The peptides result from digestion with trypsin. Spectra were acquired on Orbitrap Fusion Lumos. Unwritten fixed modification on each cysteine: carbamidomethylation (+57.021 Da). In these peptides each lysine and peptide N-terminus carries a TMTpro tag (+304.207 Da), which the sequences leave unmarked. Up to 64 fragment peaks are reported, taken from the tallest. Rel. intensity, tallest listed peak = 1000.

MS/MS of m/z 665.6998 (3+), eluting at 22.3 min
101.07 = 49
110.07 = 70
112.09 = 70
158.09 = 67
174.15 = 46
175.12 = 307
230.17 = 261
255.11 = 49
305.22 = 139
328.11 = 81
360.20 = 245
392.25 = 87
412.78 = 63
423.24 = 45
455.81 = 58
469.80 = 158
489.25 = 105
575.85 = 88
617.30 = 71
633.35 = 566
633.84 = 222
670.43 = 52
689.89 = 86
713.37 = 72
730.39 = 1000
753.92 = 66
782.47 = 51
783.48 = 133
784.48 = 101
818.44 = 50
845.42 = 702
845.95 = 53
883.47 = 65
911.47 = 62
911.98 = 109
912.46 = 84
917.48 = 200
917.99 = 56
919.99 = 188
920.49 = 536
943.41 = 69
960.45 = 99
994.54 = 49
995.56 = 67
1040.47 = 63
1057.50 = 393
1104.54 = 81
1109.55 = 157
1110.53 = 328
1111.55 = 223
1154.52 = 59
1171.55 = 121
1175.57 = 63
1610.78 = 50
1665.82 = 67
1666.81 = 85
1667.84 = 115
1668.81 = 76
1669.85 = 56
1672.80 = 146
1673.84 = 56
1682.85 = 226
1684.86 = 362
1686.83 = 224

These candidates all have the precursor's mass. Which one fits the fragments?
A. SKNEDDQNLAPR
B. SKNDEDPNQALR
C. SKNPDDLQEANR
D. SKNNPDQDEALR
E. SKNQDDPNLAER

Choice C, SKNPDDLQEANR. Matched b and y ions stand at 7 for A, 6 for B, 17 for C, 6 for D and 6 for E.

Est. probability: 99%
Marked peaks: y6 730.39; y7 845.42; b6(2+) 633.35; y9 1057.50; y1 175.12; y3 360.20; b3(2+) 469.80; cleaved tag 305.22; y10 1171.55; y4 489.25; y8 960.45; b5(2+) 575.85; b1 392.25; b7(2+) 689.89; internal-PDD 328.11; y6-NH3 713.37; y5 617.30; immonium R-NH3 112.09; y8-NH3 943.41; y1-NH3 158.09; b8(2+) 753.92; y9-NH3 1040.47; b2(2+) 412.78; y10-NH3 1154.52; b9(2+) 818.44; immonium Q 101.07